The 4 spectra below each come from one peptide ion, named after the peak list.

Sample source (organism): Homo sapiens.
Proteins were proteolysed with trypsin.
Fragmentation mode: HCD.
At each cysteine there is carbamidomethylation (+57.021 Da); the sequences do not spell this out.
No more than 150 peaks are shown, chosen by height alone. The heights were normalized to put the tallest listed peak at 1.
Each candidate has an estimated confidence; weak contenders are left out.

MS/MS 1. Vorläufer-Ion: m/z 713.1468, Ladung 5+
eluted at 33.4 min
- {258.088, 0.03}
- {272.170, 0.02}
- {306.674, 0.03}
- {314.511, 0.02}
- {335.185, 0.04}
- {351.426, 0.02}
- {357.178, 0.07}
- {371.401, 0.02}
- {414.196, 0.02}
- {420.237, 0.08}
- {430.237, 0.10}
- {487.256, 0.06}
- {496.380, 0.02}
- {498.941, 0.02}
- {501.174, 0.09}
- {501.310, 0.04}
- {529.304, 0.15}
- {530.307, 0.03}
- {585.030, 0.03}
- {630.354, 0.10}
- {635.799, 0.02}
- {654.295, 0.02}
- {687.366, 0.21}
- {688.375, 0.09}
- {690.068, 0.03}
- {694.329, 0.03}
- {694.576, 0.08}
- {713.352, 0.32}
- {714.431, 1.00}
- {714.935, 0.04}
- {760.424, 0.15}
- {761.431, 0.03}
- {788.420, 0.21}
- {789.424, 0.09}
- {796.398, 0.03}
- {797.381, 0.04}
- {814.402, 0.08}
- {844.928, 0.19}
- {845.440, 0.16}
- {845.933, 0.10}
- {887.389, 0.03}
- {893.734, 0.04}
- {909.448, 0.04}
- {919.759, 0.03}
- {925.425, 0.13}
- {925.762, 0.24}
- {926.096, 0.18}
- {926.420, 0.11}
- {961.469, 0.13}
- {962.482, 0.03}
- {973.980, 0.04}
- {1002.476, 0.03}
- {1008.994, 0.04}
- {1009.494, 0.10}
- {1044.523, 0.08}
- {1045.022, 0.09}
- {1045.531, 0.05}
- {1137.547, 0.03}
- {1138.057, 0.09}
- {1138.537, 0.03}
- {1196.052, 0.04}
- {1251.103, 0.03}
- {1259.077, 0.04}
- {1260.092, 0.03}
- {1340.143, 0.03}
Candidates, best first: {"RATTVTGTPCQDWAAQEPHRHSIFTPETNPR": "almost certain"}
PTMs: only the fixed ones
Monoisotopic mass: 3560.6967 Da
Precursor error: +0.2 ppm
Matched intensity: 52%
Source protein: Plasminogen (PLG, P00747)
Fragment annotation:
y23 3+ M+1: 925.762
b7: 687.366
b8: 788.420
y14 2+: 844.928
y23 3+ M+2: 926.096
b5: 529.304
a8: 760.424
y23 3+: 925.425
y8: 961.469
b6: 630.354
b4: 430.237
b8 M+1: 789.424
internal PCQD: 501.174
y18 2+ M+1: 1045.022
b7 M+1: 688.375
y7: 814.402
y18 2+: 1044.523
y6 2+: 357.178
y4: 487.256
y18 2+ M+2: 1045.531
y15 2+: 909.448
y21 2+: 1259.077
y17 2+: 1008.994
y7-NH3: 797.381
b7-H2O 2+: 335.185
a5: 501.310
internal PC: 258.088
b6-H2O 2+: 306.674
a8 M+1: 761.431
y19 2+: 1137.547
b5 M+1: 530.307
y13 2+: 796.398
b12-H2O 2+: 635.799
y2: 272.170

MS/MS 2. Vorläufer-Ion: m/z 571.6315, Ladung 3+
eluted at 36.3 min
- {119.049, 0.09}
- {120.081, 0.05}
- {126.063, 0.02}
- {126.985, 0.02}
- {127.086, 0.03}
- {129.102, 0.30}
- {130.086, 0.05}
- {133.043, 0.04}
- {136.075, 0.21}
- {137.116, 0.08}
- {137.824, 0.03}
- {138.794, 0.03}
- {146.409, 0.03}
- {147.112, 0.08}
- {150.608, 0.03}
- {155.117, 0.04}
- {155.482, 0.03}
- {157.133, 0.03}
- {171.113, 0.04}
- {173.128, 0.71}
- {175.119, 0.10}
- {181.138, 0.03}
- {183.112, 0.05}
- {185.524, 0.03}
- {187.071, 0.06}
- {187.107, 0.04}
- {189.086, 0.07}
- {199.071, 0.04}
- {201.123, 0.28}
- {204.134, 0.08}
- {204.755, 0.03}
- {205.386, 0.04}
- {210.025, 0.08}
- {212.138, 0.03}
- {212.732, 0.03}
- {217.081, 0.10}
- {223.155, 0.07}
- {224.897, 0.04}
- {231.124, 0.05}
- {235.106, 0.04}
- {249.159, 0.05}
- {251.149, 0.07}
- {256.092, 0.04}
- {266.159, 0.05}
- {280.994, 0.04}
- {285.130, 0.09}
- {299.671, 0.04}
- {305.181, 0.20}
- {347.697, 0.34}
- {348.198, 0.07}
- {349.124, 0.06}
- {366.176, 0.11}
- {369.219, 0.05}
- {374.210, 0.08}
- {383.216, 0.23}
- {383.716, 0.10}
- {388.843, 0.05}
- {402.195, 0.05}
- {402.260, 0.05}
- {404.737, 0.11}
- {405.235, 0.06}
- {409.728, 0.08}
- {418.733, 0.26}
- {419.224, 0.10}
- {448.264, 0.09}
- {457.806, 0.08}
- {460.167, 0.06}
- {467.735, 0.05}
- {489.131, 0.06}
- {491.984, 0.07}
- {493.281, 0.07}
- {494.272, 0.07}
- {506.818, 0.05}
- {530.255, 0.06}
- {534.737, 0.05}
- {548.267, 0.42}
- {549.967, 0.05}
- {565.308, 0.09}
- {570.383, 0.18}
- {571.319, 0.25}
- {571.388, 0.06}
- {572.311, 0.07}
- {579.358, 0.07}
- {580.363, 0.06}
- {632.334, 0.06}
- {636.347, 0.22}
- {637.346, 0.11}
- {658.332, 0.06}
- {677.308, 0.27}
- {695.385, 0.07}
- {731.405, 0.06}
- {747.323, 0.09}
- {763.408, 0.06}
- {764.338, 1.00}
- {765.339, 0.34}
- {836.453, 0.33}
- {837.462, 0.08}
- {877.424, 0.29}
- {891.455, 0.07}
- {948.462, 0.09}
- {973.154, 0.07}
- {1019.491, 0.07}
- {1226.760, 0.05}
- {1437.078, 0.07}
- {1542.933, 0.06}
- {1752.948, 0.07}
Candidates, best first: {"TVKHIDAALSEENTGK": "almost certain"}
PTMs: none
Monoisotopic mass: 1711.8741 Da
Precursor error: -0.8 ppm
Matched intensity: 62%
Source protein: Interstitial collagenase (MMP1, P03956)
Fragment annotation:
y7: 764.338
a2: 173.128
y5: 548.267
y7 M+1: 765.339
b6 2+: 347.697
b8: 836.453
y1-H2O: 129.102
y8: 877.424
b2: 201.123
y6: 677.308
b8 2+: 418.733
b7 2+: 383.216
y3: 305.181
internal HID: 366.176
internal SE: 217.081
y4: 419.224
b7 2+ M+1: 383.716
b4-H2O: 448.264
y9: 948.462
y2: 204.134
b8 M+1: 837.462
y1: 147.112
b7-H2O 2+: 374.210
b8-H2O 2+: 409.728
b5: 579.358
internal KHID: 494.272
internal HI-CO: 223.155
internal HI: 251.149
y10: 1019.491
b6 2+ M+1: 348.198
internal SE-CO: 189.086
internal SEEN: 460.167
y5-H2O: 530.255
b5 M+1: 580.363
internal DA: 187.071
b2-H2O: 183.112
y1-NH3: 130.086
y4-NH3: 402.195
internal KH: 266.159
y2-NH3: 187.107
internal SE-H2O: 199.071

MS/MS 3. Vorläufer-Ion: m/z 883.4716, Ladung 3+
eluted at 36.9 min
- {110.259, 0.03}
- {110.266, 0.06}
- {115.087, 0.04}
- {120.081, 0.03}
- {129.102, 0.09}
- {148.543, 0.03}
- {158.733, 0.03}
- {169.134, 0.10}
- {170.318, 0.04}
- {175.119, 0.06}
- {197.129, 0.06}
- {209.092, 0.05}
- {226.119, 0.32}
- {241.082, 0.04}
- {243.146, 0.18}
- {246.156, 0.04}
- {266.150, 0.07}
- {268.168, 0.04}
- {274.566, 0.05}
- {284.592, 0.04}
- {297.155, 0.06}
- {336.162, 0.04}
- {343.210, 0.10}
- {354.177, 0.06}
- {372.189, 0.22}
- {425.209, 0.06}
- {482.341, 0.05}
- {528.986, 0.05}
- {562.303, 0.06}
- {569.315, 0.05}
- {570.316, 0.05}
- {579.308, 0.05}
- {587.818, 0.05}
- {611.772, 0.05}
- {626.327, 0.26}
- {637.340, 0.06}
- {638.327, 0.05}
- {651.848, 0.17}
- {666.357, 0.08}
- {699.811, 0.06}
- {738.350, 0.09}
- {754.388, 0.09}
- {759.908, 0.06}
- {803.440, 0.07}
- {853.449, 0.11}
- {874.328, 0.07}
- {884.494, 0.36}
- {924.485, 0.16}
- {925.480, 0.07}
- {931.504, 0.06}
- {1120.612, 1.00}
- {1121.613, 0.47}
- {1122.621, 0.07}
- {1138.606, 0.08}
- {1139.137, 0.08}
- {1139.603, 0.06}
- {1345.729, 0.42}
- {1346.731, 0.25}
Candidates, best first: {"NKEPPAPAQQLQPQPVAVQGPEPAR isolated at M+1": "highly likely"}
PTMs: none
Monoisotopic mass: 2646.3878 Da
Matched intensity: 73%
Source protein: Putative divalent cation/proton antiporter TMEM165 (TMEM165, Q9HC07)
Fragment annotation:
y11: 1120.612
y11 M+1: 1121.613
y13: 1345.729
b2-NH3: 226.119
y6: 626.327
y13 M+1: 1346.731
b3: 372.189
b2: 243.146
b12 2+: 651.848
y9: 924.485
y8: 853.449
y3: 343.210
internal PV-CO: 169.134
y7: 754.388
internal PAQQLQ: 666.357
y22 2+: 1138.606
y11 M+2: 1122.621
internal PPA: 266.150
b3-H2O: 354.177
internal PV: 197.129
b6: 637.340
y1: 175.119
internal PPAPAQ: 562.303
internal PAQ: 297.155
b11-NH3 2+: 579.308
y5: 569.315
b11 2+: 587.818
y5 M+1: 570.316
internal PVA: 268.168
y2: 246.156

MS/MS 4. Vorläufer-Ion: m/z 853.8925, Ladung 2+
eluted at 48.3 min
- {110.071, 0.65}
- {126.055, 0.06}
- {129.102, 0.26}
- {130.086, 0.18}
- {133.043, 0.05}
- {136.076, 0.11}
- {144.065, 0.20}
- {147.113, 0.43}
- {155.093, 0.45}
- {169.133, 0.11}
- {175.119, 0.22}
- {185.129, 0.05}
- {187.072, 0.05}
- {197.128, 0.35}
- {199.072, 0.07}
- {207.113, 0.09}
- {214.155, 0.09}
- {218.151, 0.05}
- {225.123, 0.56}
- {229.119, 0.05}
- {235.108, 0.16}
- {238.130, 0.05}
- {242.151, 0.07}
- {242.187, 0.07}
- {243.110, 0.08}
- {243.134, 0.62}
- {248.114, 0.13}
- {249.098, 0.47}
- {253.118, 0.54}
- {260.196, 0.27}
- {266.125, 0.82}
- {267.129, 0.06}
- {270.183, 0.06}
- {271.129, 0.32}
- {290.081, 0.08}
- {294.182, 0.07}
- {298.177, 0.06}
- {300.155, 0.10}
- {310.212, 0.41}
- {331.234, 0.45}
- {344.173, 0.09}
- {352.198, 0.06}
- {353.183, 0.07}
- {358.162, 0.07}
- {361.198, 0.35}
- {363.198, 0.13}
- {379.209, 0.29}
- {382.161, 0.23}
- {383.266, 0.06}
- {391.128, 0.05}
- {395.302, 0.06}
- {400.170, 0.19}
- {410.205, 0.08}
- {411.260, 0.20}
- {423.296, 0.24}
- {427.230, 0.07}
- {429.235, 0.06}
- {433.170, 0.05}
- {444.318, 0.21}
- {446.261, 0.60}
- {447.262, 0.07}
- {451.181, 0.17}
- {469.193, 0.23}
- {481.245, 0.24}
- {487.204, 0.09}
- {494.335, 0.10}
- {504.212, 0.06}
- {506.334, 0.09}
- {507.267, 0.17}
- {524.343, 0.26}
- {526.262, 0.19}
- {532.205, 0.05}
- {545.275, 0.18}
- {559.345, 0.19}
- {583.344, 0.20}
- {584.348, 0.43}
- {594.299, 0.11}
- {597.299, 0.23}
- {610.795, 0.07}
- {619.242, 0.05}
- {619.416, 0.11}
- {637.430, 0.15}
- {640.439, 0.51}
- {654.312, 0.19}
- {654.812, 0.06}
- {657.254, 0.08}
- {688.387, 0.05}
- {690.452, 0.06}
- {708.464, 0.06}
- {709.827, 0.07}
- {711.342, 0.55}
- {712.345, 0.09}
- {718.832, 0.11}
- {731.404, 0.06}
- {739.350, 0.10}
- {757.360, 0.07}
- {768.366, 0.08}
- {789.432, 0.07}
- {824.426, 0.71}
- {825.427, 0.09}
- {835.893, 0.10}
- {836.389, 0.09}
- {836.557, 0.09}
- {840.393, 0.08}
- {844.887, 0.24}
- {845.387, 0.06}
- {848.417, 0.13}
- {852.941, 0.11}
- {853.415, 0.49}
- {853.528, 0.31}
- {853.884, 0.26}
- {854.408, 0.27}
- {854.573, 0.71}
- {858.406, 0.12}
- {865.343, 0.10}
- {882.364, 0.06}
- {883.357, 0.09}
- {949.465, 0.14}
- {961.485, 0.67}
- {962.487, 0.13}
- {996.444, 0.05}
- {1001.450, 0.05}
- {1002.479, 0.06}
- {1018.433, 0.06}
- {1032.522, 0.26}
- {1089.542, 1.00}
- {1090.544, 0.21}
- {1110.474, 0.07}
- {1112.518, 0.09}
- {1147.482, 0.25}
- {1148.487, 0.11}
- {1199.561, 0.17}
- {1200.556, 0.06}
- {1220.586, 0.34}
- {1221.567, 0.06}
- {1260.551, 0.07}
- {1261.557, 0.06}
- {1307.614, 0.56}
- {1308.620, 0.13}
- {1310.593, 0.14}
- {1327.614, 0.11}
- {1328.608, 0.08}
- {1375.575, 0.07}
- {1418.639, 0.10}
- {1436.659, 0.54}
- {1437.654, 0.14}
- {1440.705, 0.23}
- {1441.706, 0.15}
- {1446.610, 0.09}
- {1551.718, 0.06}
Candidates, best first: {"(ac)-EVESMGAHLNAYSTR": "almost certain"}
PTMs: acetylation on the N-terminus
Monoisotopic mass: 1705.7730 Da
Precursor error: -1.5 ppm
Matched intensity: 45%
Source protein: Cytochrome b-c1 complex subunit 1, mitochondrial (UQCRC1, P31930)
Fragment annotation:
y10: 1089.542
internal GAH: 266.125
y7: 824.426
y8: 961.485
imm H: 110.071
a2: 243.134
y12: 1307.614
y6: 711.342
y13: 1436.659
b2-H2O: 253.118
y11: 1220.586
b2: 271.129
internal GAHL: 379.209
y9: 1032.522
precursor-H2O 2+: 844.887
y8 2+: 481.245
b4-H2O: 469.193
y5: 597.299
b3-H2O: 382.161
y1: 175.119
y10 M+1: 1090.544
a1: 144.065
b3: 400.170
y12 2+: 654.312
y4: 526.262
y10 2+: 545.275
internal AY: 235.108
y13 M+1: 1437.654
y12 M+1: 1308.620
y8 M+1: 962.487
y3: 363.198
y13 2+: 718.832
imm Y: 136.076
b8-H2O: 865.343
y13-H2O: 1418.639
b4: 487.204
internal AY-CO: 207.113
b8: 883.357
y7 M+1: 825.427
y6 M+1: 712.345
y14 2+: 768.366
b6-H2O: 657.254
y13-H2O 2+: 709.827
y11 2+: 610.795
internal GAH M+1: 267.129
precursor-H2O 2+ M+1: 845.387
y12 2+ M+1: 654.812
b9: 996.444
internal VE: 229.119